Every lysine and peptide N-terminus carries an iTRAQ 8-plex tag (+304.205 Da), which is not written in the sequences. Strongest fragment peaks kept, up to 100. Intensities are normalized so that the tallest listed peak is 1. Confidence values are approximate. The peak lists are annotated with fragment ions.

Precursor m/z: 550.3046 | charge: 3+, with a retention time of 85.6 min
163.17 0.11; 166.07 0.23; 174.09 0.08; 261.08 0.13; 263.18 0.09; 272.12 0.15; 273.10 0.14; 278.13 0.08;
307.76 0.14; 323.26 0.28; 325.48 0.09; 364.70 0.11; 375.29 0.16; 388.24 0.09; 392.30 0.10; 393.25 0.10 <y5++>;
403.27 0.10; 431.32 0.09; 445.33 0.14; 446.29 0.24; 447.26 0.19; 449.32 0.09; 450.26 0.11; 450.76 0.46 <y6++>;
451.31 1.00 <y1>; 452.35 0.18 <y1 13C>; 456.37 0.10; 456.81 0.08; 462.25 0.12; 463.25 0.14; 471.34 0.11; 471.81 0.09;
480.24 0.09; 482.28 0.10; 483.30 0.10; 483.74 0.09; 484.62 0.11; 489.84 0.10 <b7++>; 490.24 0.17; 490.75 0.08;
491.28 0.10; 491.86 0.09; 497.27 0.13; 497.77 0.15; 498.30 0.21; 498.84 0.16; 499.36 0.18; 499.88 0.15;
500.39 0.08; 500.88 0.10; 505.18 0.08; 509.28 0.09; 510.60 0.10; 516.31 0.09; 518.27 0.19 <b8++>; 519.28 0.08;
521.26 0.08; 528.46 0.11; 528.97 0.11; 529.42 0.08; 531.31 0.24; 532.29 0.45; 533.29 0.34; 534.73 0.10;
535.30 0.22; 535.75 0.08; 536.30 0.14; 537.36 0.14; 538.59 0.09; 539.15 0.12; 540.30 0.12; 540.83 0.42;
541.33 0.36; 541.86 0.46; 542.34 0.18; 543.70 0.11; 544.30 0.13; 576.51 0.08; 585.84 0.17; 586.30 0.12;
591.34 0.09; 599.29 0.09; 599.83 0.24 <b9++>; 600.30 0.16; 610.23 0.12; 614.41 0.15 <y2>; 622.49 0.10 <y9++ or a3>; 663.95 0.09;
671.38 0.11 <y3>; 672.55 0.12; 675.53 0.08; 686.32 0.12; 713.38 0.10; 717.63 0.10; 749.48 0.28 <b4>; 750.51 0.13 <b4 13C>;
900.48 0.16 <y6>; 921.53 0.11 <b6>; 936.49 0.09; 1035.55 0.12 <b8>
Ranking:
* TFPVN(+0.98)GGGYK	firm
Elemental formula: C62[13C]14H117N17[15N]2O21 | Monoisotopic mass: 1647.9082 Da | Bond coverage: 6 of 9 | Measured neutral mass: 1647.892 Da | Order taken from the database: T1-V4

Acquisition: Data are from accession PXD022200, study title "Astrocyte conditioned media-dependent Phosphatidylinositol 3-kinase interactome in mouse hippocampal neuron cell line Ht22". Organism: Mus musculus. Digested with trypsin. Tandem mass spectra were obtained on Orbitrap Fusion by means of CID fragmentation. Fragment m/z values are accurate only to about 0.5.